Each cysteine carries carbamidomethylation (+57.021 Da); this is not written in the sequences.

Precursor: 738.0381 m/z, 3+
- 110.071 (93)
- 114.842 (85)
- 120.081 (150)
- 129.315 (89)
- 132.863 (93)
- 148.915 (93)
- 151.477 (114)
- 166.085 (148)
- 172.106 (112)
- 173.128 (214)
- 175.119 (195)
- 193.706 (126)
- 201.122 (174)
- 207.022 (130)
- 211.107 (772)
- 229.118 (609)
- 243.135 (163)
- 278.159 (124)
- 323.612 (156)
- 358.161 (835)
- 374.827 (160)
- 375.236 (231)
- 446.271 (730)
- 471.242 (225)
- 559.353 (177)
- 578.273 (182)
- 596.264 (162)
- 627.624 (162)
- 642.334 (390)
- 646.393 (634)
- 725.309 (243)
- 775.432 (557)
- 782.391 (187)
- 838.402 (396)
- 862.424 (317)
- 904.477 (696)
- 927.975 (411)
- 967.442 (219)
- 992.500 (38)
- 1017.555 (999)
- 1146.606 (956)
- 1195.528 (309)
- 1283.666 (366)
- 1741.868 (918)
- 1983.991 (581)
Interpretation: [+42.0106]-SVEIESIEHELEESIASLR
Confidence: high, 99%
Also possible: none in contention
Modified residues: acetylation on the N-terminus | Chemical formula: C94H154N24O37 | Cleavages seen: 13 of 18
What each peak is:
- 110.071 (93) immonium H
- 114.842 (85) ?
- 120.081 (150) ?
- 129.315 (89) ?
- 132.863 (93) ?
- 148.915 (93) ?
- 151.477 (114) ?
- 166.085 (148) ?
- 172.106 (112) ?
- 173.128 (214) ?
- 175.119 (195) y1
- 193.706 (126) ?
- 201.122 (174) a2
- 207.022 (130) ?
- 211.107 (772) b2-H2O
- 229.118 (609) b2
- 243.135 (163) internal EI
- 278.159 (124) ?
- 323.612 (156) ?
- 358.161 (835) b3
- 374.827 (160) ?
- 375.236 (231) y3
- 446.271 (730) y4
- 471.242 (225) b4
- 559.353 (177) y5
- 578.273 (182) ?
- 596.264 (162) ?
- 627.624 (162) ?
- 642.334 (390) y11++
- 646.393 (634) y6
- 725.309 (243) ?
- 775.432 (557) y7
- 782.391 (187) b7-H2O
- 838.402 (396) ?
- 862.424 (317) y15-H2O++
- 904.477 (696) y8
- 927.975 (411) y16++
- 967.442 (219) ?
- 992.500 (38) y17++
- 1017.555 (999) y9
- 1146.606 (956) y10
- 1195.528 (309) ?
- 1283.666 (366) y11
- 1741.868 (918) y15
- 1983.991 (581) y17

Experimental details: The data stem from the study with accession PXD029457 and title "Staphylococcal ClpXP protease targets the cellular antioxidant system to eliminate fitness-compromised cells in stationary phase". Material from Staphylococcus aureus was analysed. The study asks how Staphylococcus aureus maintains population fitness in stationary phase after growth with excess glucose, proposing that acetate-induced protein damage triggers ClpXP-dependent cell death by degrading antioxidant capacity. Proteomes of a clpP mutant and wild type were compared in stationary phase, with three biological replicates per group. Proteolysis was carried out with trypsin. Acquisition was done on Orbitrap Fusion Lumos.